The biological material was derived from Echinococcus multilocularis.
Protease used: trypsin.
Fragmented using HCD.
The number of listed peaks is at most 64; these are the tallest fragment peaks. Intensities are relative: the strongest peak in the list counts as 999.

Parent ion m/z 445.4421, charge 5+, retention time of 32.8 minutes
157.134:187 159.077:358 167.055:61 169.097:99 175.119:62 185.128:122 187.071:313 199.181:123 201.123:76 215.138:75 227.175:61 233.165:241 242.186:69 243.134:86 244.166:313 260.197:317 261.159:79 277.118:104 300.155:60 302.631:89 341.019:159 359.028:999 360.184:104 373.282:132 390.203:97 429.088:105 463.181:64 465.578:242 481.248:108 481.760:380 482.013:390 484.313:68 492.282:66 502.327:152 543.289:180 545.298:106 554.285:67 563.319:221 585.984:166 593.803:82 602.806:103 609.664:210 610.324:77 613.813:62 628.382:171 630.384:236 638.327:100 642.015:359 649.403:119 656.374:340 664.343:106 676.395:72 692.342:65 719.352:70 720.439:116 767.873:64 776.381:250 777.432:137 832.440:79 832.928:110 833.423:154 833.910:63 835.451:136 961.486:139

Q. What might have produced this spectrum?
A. IADPAHREQLEKDAFEILK
Reliability: confident

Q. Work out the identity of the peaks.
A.
y16+++ 642.02
y2 260.20
y15+++ 609.66
a2 157.13
y14+++ 585.98
y4 502.33
y7 835.45
y3 373.28
b2 185.13
internal-FEI 390.20
y2-H2O 242.19
y4-H2O 484.31
internal-DAFE 463.18
b3 300.16

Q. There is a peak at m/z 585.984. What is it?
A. The signal at m/z 585.984 is annotated y14+++: the last 14 residues (HREQLEKDAFEILK), charge 3+.

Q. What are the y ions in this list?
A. y2, y3, y4, y7, y14, y15 and y16.

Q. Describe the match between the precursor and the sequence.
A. Since the calculated m/z is 445.4412, the error works out to +2.1 ppm.

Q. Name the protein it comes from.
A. Acetyl coenzyme A hydrolase transferase (EmuJ_001087900, A0A068YM40), residues 446 to 464.